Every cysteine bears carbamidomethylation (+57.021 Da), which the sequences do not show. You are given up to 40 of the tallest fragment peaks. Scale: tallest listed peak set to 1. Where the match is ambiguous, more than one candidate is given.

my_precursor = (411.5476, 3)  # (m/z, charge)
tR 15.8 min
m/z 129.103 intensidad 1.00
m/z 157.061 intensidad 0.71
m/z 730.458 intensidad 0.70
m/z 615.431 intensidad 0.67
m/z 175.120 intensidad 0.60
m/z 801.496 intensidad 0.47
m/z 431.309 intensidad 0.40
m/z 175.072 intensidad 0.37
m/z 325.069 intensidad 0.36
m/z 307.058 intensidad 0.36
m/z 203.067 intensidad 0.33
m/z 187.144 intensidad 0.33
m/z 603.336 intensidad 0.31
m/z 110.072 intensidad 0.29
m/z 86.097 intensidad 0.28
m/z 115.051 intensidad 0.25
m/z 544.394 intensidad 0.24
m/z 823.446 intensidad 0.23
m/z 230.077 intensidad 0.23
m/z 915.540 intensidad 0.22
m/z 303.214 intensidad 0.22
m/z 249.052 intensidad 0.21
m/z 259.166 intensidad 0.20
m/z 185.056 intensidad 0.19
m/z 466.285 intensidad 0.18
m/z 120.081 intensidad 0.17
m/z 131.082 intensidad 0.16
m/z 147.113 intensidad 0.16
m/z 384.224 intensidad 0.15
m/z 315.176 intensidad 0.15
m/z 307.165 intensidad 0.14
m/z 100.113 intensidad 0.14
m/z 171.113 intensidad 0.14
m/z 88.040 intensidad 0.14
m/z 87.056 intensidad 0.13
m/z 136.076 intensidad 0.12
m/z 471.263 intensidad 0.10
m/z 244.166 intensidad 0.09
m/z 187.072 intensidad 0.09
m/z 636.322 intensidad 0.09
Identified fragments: y6 (730.458) | y5 (615.431) | y1 (175.120) | y7 (801.496) | y3 (431.309) | a2 (175.072) | b2 (203.067) | Imm-L/I (86.097) | y4 (544.394) | DN internal (230.077) | y8 (915.540) | y2 (303.214) | b2-H2O (185.056) | Imm-D (88.040) | Imm-N (87.056) | AD internal (187.072)
Candidate peptides:
* SDDNADALKKR (99%)
Formula: C49H85N17O20
Matched intensity: 47%
Backbone bonds with an ion: 9 of 10
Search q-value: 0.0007
From protein: Adenylate kinase (ADK1, P07170)
Residues: 168-178
Species: Saccharomyces cerevisiae
Residues the ladder does not order: S1-D2

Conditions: Sample origin: Saccharomyces cerevisiae. The study characterizes NRS1 (YLR053c), a nitrogen-regulated microprotein that activates G1/S transcription in budding yeast. Anti-MYC immunoprecipitation followed by mass spectrometry compared an endogenously tagged Nrs1-13MYC strain with an untagged control strain to identify Nrs1 interaction partners. Conditions of this sample: strain: S288C (BY4741); material: cells; extract: anti-MYC immunoprecipitate. Cleaved with trypsin. The peptides were measured on Q Exactive HF.